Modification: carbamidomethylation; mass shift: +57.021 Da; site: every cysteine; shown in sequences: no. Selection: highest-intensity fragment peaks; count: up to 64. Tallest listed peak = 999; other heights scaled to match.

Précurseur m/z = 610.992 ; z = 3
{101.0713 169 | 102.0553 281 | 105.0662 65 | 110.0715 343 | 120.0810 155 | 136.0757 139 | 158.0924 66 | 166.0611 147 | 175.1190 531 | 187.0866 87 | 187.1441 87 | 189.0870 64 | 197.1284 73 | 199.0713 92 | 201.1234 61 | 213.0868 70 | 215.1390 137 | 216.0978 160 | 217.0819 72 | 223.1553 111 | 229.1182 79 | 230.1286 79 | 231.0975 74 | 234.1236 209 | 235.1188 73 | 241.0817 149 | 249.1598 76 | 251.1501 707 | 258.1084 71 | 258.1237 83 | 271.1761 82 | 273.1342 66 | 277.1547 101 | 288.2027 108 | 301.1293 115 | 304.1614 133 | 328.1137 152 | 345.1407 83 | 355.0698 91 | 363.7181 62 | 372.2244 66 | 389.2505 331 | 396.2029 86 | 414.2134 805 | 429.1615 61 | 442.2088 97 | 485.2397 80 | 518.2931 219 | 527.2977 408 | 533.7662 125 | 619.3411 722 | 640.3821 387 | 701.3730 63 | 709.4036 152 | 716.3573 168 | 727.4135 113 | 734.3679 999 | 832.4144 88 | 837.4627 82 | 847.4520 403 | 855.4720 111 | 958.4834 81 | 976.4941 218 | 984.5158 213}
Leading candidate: LHYLLSQELDTETIR - 99%
Mods: none
Molecular formula: C81H131N21O27
Explained intensity: 83%
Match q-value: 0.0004
Residues whose order the peaks leave open: L1-H2
Assignments:
* 101.0713 = imm(Q)
* 102.0553 = imm(E)
* 110.0715 = imm(H)
* 136.0757 = imm(Y)
* 158.0924 = y1-NH3
* 175.1190 = y1
* 187.1441 = internal TI-CO
* 189.0870 = internal DT-CO
* 197.1284 = internal TI-H2O
* 199.0713 = internal DT-H2O
* 201.1234 = internal LS
* 213.0868 = internal TE-H2O
* 215.1390 = internal TI
* 216.0978 = internal SQ
* 217.0819 = internal DT
* 223.1553 = a2
* 229.1182 = internal LD
* 231.0975 = internal TE
* 249.1598 = internal YL-CO
* 251.1501 = b2
* 258.1084 = internal QE
* 271.1761 = y2-NH3
* 273.1342 = internal HY-CO
* 277.1547 = internal YL
* 288.2027 = y2
* 301.1293 = internal HY
* 345.1407 = internal SQE
* 372.2244 = y3-NH3
* 389.2505 = y3
* 396.2029 = b3-H2O
* 414.2134 = b3
* 518.2931 = y4
* 527.2977 = b4
* 619.3411 = y5
* 640.3821 = b5
* 709.4036 = b6-H2O
* 716.3573 = y6-H2O
* 727.4135 = b6
* 734.3679 = y6
* 837.4627 = b7-H2O
* 847.4520 = y7
* 855.4720 = b7
* 958.4834 = y8-H2O
* 976.4941 = y8
* 984.5158 = b8

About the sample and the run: Species of origin: Escherichia coli. Recorded for this sample: strain: K-12 BW25113; material: cell lysate (soluble high molecular weight proteome); treatment: crosslinked with disuccinimidyl suberate; extract: SEC fractions pooled, SCX and hSAX fractionation; fraction: SCX 18, hSAX 10. Protease for the digest: trypsin. Data were collected on Q Exactive.